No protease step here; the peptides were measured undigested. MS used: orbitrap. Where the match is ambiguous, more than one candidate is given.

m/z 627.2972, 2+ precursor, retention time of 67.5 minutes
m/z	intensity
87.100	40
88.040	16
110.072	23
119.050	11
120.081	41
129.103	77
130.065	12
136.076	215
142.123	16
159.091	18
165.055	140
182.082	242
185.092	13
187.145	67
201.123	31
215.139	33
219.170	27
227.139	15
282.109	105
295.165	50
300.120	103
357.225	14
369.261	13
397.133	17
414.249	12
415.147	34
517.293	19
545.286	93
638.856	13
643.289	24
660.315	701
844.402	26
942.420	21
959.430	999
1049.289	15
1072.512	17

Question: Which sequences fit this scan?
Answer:
#1 RSIGMDPSDIY, probability 0.99

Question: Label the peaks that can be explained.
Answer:
b9: 959.43
b6: 660.32
y1: 182.08
immonium Y: 136.08
internal DPS-H2O: 282.11
internal DPS: 300.12
b5: 545.29
y2: 295.17
internal DPSD: 415.15
internal SI: 201.12
b8: 844.40
b6-NH3: 643.29
a5: 517.29
b10: 1072.51
immonium D: 88.04
b3: 357.23
internal PS: 185.09
b4: 414.25

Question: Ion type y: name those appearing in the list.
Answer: y1 and y2.